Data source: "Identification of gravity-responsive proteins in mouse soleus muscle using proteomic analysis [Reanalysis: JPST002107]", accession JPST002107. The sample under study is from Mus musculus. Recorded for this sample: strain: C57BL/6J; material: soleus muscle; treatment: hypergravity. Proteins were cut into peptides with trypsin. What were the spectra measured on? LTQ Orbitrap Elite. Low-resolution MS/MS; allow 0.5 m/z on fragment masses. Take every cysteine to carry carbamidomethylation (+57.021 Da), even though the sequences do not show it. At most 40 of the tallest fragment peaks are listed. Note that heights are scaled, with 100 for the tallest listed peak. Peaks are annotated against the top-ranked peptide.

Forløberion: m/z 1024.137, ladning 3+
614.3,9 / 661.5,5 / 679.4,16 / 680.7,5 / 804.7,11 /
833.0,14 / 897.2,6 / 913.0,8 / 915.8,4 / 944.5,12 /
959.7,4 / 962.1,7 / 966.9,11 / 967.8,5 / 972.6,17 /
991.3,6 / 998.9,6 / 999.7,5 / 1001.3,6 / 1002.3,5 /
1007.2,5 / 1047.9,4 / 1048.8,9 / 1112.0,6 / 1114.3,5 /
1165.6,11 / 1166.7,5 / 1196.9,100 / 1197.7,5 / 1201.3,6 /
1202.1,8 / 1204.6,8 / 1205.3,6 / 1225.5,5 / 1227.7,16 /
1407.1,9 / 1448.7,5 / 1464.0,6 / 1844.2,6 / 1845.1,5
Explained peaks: {"944.5": "y10", "1227.7": "y13 +PGE", "614.3": "y13^2+", "804.7": "y17^2+", "833.0": "y18^2+ +G", "897.2": "y19^2+ +Q", "1196.9": "y25^2+", "679.4": "b8", "1407.1": "b15", "1464.0": "b16 +G", "1844.2": "b20", "1448.7": "b32^2+", "661.5": "b8-18", "1845.1": "b20 13C"}
Leading candidate: GLP(ox)GPP(ox)GAP(ox)GPQGFQGPPGEPGEP(ox)GGSGPM(ox)GPR (prob. 0.40); alternatively anything else (prob. 0.60)
Measured neutral mass: 3069.389 Da